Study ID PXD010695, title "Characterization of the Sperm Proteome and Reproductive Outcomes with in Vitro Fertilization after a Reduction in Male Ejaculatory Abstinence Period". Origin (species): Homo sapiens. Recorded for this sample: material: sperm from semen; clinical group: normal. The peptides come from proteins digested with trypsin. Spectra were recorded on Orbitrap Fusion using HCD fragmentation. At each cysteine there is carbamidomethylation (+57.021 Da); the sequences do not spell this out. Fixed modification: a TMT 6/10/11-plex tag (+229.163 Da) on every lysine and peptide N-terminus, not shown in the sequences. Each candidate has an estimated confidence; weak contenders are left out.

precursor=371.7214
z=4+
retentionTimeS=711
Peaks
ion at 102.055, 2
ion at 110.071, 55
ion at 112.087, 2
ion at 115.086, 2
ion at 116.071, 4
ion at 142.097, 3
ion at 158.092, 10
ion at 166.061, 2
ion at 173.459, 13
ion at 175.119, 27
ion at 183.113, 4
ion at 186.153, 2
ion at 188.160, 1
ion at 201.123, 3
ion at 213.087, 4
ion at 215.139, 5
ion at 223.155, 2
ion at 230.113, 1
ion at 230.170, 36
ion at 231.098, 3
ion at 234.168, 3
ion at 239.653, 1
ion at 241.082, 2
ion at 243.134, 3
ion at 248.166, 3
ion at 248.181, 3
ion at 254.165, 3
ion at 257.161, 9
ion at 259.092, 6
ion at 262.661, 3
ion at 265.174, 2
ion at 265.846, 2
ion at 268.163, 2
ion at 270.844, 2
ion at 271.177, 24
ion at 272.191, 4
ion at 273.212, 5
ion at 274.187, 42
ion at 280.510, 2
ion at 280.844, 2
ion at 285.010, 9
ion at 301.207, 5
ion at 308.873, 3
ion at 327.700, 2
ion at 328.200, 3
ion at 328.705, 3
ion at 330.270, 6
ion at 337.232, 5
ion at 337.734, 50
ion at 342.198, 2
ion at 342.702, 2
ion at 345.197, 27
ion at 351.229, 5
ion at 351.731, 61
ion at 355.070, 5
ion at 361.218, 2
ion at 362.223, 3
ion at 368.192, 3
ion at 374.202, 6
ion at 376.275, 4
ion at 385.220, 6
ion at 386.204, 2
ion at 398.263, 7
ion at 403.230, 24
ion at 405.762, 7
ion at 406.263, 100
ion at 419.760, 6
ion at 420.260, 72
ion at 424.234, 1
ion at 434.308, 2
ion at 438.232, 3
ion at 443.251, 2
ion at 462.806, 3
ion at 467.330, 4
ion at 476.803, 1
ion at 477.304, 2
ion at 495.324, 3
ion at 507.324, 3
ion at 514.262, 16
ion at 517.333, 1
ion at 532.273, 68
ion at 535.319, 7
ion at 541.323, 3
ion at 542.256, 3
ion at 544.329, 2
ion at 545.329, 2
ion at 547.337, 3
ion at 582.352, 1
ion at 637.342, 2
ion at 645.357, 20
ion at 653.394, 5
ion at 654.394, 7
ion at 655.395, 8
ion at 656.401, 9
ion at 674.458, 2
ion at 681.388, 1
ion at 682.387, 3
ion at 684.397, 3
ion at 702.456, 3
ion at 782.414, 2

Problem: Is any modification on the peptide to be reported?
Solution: No reportable modification.

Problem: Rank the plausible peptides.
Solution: DKHIEEVR - 99%

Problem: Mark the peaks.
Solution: 175.119 [y1] | 274.187 [y2] | 403.230 [y3] | 532.273 [y4] | 645.357 [y5] | 782.414 [y6] | 345.197 [b1] | 702.456 [b2] | 351.731 [b2++] | 420.260 [b3++] | 280.510 [b3+++] | 476.803 [b4++] | 541.323 [b5++] | 361.218 [b5+++] | 158.092 [y1-NH3] | 257.161 [y2-NH3] | 385.220 [y3-H2O] | 386.204 [y3-NH3] | 514.262 [y4-H2O] | 674.458 [a2] | 215.139 [int. IE-CO] | 231.098 [int. EE-CO] | 241.082 [int. EE-H2O] | 243.134 [int. IE] | 259.092 [int. EE] | 467.330 [int. KH-CO] | 495.324 [int. KH] | 102.055 [imm(E)] | 110.071 [imm(H)] | 112.087 [imm(R-NH3)] | 230.170 [intact tag] | 280.844 [b3+++ isotope] | 477.304 [b4++ isotope]

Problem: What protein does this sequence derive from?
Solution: Stathmin (STMN1, P16949), residues 127 to 134.